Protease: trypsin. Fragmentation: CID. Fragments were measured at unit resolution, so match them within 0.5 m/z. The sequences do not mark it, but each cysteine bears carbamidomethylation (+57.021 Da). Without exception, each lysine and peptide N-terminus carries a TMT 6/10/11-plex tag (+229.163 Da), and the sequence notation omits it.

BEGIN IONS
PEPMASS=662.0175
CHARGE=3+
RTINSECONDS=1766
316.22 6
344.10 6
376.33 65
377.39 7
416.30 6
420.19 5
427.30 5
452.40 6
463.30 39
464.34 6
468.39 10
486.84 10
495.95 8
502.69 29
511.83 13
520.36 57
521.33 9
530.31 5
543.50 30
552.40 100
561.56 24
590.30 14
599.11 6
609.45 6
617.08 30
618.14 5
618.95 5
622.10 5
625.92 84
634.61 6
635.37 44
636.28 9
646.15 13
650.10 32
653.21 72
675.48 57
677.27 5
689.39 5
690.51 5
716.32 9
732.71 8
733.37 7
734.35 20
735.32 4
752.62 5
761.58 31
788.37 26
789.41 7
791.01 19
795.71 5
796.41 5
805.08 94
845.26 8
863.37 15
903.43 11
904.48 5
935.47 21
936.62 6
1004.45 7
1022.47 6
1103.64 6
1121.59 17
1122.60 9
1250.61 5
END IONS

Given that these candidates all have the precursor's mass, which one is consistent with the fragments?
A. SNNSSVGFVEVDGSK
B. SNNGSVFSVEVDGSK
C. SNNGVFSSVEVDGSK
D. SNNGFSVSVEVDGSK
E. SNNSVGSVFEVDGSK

SNNGSVFSVEVDGSK, listed as B.

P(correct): 99%
Assigned peaks:
376.33  y1+
377.39  y1+ 13C
463.30  y2+
464.34  y2+ 13C
468.39  b7++
502.69  b8-H2O++
511.83  b8++
520.36  y3+
521.33  y3+ 13C
552.40  b9-H2O++
561.56  b9++
590.30  y9-NH3++ or y9-H2O++
599.11  y9++
617.08  b10-H2O++
625.92  b10++
635.37  y4+
636.28  y4+ 13C
675.48  b11++
689.39  b5+
716.32  y5-H2O+
732.71  b12++
734.35  y5+
735.32  y5+ 13C
761.58  b13++
788.37  b6+
789.41  b6+ 13C
805.08  b14++
863.37  y6+
935.47  b7+
936.62  b7+ 13C
1004.45  b8-H2O+
1022.47  b8+
1103.64  b9-H2O+
1121.59  b9+
1122.60  b9+ 13C
1250.61  b10+